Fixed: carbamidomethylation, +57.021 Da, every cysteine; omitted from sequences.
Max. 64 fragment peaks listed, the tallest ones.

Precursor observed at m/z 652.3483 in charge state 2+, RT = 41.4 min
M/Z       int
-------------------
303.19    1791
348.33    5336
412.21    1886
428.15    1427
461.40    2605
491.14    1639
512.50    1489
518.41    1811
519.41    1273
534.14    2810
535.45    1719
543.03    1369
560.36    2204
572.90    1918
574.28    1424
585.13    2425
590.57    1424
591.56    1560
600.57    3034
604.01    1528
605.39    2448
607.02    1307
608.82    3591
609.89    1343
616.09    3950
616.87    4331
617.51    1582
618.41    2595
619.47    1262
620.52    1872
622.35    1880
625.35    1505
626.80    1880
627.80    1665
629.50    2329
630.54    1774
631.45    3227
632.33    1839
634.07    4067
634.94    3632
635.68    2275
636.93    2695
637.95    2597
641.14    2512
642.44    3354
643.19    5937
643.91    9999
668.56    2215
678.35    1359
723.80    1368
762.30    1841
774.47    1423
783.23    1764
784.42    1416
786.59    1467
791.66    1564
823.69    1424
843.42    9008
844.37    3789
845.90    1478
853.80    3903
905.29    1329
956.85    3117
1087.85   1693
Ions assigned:
348.33: b3
461.40: b4
518.41: b5
535.45: y11 2+
600.57: y6
616.87: y12 2+
629.50: b6-H2O
643.19: parent-H2O 2+
786.59: y8
843.42: y9
844.37: y9 13C
956.85: y10
Candidate peptides: {"AYILGEGPDGIAK": "very strong"}
Modified residues: none
Formula: C59H94N14O19
From protein: Probable dimethyl sulfoxide reductase chain YnfF (ynfF, P77783)
Species: Escherichia coli
Neutral mass: 1302.682 Da
Residues whose order the peaks leave open: E6-G7, P8-K13

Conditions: Species in the dataset: Escherichia coli and Salmonella enterica subsp. enterica serovar Typhimurium. The peptides result from digestion with trypsin. Fragments were measured at unit resolution, so match them within 0.5 m/z.